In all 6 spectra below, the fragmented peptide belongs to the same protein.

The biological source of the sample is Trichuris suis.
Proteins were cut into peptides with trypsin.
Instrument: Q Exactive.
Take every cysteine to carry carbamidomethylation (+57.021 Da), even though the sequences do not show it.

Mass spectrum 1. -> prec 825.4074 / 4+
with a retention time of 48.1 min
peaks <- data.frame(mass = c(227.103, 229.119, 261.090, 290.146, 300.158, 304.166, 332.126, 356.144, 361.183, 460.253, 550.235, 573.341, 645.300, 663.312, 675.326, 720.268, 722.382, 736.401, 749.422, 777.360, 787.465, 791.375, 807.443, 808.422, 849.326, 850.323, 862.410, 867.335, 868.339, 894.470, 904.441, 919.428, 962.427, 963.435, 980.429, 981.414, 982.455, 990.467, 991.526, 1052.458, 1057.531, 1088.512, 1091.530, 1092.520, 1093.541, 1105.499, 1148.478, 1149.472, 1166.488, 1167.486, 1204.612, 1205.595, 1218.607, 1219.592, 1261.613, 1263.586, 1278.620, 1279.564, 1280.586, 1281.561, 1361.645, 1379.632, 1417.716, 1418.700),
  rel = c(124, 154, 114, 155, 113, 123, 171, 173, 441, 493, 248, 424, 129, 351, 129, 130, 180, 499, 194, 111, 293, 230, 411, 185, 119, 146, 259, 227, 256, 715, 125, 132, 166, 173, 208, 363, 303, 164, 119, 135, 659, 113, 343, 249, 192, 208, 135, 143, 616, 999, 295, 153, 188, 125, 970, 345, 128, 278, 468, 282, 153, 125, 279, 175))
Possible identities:
1. AFMEALQAGADISMIGQFGVGFYSAYLVADR | secure, 99%
Peak identities:
internal DI	229.119
internal ME	261.090
y2	290.146
internal ADI	300.158
internal FGV	304.166
internal MEA	332.126
y3	361.183
y4	460.253
b5	550.235
y5	573.341
b6-H2O	645.300
b6	663.312
y6	736.401
b7	791.375
y7	807.443
b8	862.410
y8	894.470
b9	919.428
b10	990.467
y9	1057.531
b11	1105.499
y10	1204.612
y11	1261.613
y13	1417.716

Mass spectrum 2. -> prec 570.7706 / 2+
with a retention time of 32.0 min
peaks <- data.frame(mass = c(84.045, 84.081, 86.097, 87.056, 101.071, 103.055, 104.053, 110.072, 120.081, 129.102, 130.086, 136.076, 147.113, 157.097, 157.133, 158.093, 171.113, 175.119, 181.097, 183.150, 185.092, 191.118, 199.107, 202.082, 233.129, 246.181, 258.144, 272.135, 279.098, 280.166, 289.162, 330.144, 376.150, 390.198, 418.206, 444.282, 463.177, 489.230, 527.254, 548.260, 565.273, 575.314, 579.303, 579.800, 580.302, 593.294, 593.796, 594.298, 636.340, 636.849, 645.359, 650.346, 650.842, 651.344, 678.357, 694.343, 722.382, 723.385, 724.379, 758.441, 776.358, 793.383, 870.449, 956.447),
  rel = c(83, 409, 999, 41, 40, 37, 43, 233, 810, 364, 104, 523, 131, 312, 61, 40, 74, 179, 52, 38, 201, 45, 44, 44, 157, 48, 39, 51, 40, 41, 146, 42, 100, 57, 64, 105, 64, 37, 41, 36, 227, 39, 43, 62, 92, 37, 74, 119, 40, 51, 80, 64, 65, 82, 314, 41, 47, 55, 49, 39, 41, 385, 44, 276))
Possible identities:
1. SPYDLFENR | secure, 99%
Peak identities:
imm E-H2O	84.045
imm L/I	86.097
imm N	87.056
imm F	120.081
imm Y	136.076
a2	157.097
y1-NH3	158.093
y1	175.119
b2	185.092
y2-NH3	272.135
internal YD	279.098
y2	289.162
b3-H2O	330.144
internal PYD	376.150
y3	418.206
y8 2+	527.254
y4	565.273
y5	678.357
y6-NH3	776.358
y6	793.383
y7	956.447

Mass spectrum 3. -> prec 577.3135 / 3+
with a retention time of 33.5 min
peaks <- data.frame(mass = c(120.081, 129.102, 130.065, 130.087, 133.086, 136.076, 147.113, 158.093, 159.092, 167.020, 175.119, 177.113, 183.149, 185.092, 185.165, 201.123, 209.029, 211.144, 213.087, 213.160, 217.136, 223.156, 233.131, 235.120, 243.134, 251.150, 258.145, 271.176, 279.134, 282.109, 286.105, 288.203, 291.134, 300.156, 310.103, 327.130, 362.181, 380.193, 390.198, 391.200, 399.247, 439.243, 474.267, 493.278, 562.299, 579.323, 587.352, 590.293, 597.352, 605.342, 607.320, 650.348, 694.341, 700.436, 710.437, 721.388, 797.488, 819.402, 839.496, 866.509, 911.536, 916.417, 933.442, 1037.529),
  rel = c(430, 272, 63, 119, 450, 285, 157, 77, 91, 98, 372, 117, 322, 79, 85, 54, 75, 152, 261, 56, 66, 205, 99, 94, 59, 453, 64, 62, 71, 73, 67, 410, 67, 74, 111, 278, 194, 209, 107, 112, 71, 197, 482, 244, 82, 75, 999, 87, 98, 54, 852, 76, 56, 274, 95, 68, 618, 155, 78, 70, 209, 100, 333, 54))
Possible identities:
1. HLEINPDNPIIGELR | secure, 99%
Peak identities:
y1-NH3	158.093
y1	175.119
internal PI-CO	183.149
internal PD-CO	185.092
internal PI	211.144
internal PD	213.087
a2	223.156
internal LE	243.134
b2	251.150
y2-NH3	271.176
y2	288.203
internal IGE	300.156
internal NPD	327.130
b3-H2O	362.181
b3	380.193
y7 2+	399.247
y4	474.267
b4	493.278
a5	579.323
y5	587.352
b5-NH3	590.293
b5	607.320
internal PDNPII	650.348
y6	700.436
y7	797.488
b7	819.402
y8	911.536
b8-NH3	916.417
b8	933.442

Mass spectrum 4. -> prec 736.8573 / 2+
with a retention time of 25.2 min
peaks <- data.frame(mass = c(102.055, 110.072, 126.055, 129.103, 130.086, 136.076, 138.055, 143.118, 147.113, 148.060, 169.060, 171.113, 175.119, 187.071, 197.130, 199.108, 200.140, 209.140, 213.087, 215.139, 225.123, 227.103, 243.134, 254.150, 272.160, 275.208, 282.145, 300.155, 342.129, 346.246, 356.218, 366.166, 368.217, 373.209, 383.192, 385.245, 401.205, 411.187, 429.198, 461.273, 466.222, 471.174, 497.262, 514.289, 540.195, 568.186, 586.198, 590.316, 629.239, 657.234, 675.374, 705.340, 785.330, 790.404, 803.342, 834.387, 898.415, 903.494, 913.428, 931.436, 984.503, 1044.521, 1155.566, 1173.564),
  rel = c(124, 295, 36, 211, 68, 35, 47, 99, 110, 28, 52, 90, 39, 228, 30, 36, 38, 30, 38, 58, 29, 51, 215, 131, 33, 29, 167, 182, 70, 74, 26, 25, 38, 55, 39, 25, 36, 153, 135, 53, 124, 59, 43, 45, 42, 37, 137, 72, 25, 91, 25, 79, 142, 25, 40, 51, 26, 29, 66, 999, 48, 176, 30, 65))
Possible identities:
1. EGLELPEDEDAKK | secure, 99%
Peak identities:
a1	102.055
y1-H2O	129.103
y1-NH3	130.086
internal GL-CO	143.118
y1	147.113
b2-H2O	169.060
internal GL	171.113
b2	187.071
internal PE-CO	199.108
internal AK	200.140
internal LE-CO	215.139
internal LE-H2O	225.123
internal PE	227.103
internal LE	243.134
a3	272.160
y2	275.208
b3-H2O	282.145
b3	300.155
internal PED	342.129
y3	346.246
internal LEL	356.218
a4	401.205
b4-H2O	411.187
b4	429.198
y4	461.273
y8 2+	466.222
internal PEDE	471.174
internal PEDED	586.198
y5	590.316
internal PEDEDA	657.234
y6	705.340
y7	834.387
y8-H2O	913.428
y8	931.436
y9	1044.521
y10	1173.564

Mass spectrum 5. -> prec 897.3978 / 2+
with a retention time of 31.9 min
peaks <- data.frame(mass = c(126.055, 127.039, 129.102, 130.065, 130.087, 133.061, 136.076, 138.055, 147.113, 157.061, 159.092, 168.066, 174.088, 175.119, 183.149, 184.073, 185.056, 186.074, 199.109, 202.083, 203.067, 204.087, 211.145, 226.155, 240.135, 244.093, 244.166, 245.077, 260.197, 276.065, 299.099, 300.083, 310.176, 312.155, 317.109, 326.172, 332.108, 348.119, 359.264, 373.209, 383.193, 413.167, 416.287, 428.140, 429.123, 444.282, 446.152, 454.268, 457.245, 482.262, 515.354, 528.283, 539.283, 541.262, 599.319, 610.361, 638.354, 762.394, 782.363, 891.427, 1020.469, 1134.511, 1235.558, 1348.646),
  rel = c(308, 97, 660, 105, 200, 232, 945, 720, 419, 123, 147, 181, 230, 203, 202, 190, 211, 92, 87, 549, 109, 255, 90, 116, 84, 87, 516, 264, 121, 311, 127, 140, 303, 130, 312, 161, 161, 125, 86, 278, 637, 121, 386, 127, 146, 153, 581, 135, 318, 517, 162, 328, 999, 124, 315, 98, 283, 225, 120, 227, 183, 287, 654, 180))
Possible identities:
1. NSDEITNEEYAAFYK | secure, 99%
Peak identities:
y1-H2O	129.102
y1-NH3	130.087
imm Y	136.076
y1	147.113
a2	174.088
b2-H2O	184.073
b2-NH3	185.056
b2	202.083
internal SD	203.067
internal NE	244.093
internal DE	245.077
b3-H2O	299.099
b3-NH3	300.083
y2	310.176
b3	317.109
internal SDE	332.108
b4-H2O	428.140
b4-NH3	429.123
b4	446.152
y3	457.245
y4	528.283
y5	599.319
y7	891.427
y8	1020.469
y9	1134.511
y10	1235.558
y11	1348.646

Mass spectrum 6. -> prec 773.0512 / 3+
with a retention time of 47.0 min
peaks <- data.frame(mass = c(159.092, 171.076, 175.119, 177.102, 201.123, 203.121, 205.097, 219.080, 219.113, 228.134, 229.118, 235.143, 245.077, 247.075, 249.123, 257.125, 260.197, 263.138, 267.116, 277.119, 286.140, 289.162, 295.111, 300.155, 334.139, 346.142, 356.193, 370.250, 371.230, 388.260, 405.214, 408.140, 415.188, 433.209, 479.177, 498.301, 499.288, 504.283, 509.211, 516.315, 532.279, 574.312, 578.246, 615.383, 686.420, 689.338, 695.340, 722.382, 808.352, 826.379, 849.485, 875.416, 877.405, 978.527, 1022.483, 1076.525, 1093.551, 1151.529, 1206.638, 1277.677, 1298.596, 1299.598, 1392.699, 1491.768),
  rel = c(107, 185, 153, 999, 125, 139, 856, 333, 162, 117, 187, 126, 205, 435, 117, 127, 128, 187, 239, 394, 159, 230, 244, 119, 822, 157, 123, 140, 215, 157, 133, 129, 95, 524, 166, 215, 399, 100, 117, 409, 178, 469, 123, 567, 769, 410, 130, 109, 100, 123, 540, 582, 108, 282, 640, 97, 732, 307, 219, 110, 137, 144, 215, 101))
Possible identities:
1. GFEVVYMVDAIDEYAVQQLK | secure, 99%
Peak identities:
a2	177.102
internal EV-CO	201.123
b2	205.097
internal VQ	228.134
internal EV	229.118
internal VY-CO	235.143
internal DE	245.077
internal FE-CO	249.123
internal QQ	257.125
y2	260.197
internal VY	263.138
internal YM-CO	267.116
internal FE	277.119
internal VDA	286.140
internal YM	295.111
internal DAI	300.155
b3	334.139
internal MVD	346.142
internal VQQ	356.193
y3-NH3	371.230
y3	388.260
a4	405.214
internal DEY	408.140
b4	433.209
internal DEYA	479.177
y4-H2O	498.301
y4-NH3	499.288
a5	504.283
y4	516.315
b5	532.279
y5	615.383
y6	686.420
b6	695.340
b7	826.379
y7	849.485
y8	978.527
y9-NH3	1076.525
y9	1093.551
y10	1206.638
y11	1277.677
y12	1392.699
y13	1491.768

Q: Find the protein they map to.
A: Heat shock protein 90 (M513_04276, A0A085NQG7).

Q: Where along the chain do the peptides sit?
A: AFMEALQAGADISMIGQFGVGFYSAYLVADR (115-145), NSDEITNEEYAAFYK (293-307), SPYDLFENR (340-348), GFEVVYMVDAIDEYAVQQLK (508-527), EGLELPEDEDAKK (540-552), HLEINPDNPIIGELR (626-640).

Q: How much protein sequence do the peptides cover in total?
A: In residues: 103 of 726, or 14%.